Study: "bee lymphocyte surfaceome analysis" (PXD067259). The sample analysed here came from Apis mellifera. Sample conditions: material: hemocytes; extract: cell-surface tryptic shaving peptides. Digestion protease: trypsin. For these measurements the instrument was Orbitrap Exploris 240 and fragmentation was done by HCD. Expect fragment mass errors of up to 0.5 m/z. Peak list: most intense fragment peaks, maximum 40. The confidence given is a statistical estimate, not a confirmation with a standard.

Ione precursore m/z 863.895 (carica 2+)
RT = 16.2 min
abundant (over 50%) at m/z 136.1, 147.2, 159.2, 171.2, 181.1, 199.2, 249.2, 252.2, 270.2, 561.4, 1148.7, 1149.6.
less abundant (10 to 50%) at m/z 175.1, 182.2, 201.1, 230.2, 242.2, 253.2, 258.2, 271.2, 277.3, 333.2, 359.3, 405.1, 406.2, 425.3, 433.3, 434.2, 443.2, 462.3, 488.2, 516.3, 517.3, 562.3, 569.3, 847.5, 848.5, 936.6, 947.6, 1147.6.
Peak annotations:
147.2 y1 +K
333.2 y3 +GE
462.3 y4 +E
561.4 y5 +V
848.5 y8 +TSV
1147.6 y11 +PDS
199.2 b2 +PT
270.2 b3 +A
433.3 b4 +Y
181.1 b2-H2O
252.2 b3-H2O
171.2 a2
242.2 a3
136.1 imm Y
Proposed peptides:
- PTAYM[Oxidation]PDSTSVVEGEK	99%
Modified residues: oxidation on M5
Matched intensity: 44%
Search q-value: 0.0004
Species: Apis mellifera
Measured neutral mass: 1725.775 Da
Order not shown by the fragments: P1-T2, P6-S8, T9-V11, G14-E15